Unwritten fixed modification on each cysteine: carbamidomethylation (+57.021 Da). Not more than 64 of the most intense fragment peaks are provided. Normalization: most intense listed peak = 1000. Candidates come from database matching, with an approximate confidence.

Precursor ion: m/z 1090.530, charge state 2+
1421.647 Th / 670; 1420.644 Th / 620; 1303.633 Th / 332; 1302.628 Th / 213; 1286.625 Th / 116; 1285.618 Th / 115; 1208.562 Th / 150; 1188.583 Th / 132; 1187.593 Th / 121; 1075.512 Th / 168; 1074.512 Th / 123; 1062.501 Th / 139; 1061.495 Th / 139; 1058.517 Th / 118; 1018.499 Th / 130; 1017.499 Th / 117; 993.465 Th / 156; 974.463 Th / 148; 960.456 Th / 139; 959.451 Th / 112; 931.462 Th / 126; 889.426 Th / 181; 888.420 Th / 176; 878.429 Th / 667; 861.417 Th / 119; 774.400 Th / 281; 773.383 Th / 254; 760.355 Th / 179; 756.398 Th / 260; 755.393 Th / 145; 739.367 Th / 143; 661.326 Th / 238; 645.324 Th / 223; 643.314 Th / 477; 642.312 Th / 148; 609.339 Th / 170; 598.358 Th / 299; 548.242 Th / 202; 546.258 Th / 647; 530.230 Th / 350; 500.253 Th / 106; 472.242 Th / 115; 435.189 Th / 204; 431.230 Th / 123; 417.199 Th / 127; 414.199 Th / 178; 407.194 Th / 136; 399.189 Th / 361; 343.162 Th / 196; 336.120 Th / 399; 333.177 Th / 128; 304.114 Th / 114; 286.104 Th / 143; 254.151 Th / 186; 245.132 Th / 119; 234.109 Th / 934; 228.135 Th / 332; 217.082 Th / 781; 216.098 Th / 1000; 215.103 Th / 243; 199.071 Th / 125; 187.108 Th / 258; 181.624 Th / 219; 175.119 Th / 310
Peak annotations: 216.098 y2-H2O, 234.109 y2, 217.082 b2, 878.429 y8, 546.258 int. PLGYD, 643.314 b6-H2O, 336.120 int. GYD, 399.189 b4-H2O, 530.230 b5-H2O, 228.135 int. VQ, 1303.633 b12 isotope, 774.400 b7, 756.398 b7-H2O, 187.108 int. DV-CO, 215.103 int. DV, 661.326 b6, 645.324 int. PLGYDV, 1302.628 b12, 435.189 int. GYDV, 548.242 b5, 343.162 int. DVQ, 889.426 b8, 414.199 int. LDQG, 993.465 y9, 286.104 b3-H2O, 1018.499 b9 isotope, 333.177 y3, 417.199 b4, 199.071 b2-H2O, 431.230 int. PLGY, 1074.512 b10, 1187.593 b11, 245.132 int. LM, 1017.499 b9, 1286.625 b12-NH3 isotope, 1285.618 b12-NH3, 304.114 b3
ID: ESSLMLLDQGLDPLGYDVQS (prob. 0.99)
Modified residues: none
Molecular formula: C94H150N22O35S
Monoisotopic mass: 2179.0355 Da
Bonds covered: 13 of 19
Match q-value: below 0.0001
Protein's organism: Cricetulus griseus
Neutral mass: 2179.045 Da

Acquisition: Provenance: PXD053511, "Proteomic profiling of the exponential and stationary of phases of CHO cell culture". Taxon: Cricetulus griseus. Recorded for this sample: strain: CHO-K1GS (non-antibody producing); material: cell pellet; medium: CD FortiCHO with 4 mM L-glutamine; treatment: cycloheximide before harvest; dose: 100 µg/ml for 5 min; time: 96 h (exponential phase). Proteolysis: trypsin. Acquisition: HCD on Orbitrap Eclipse.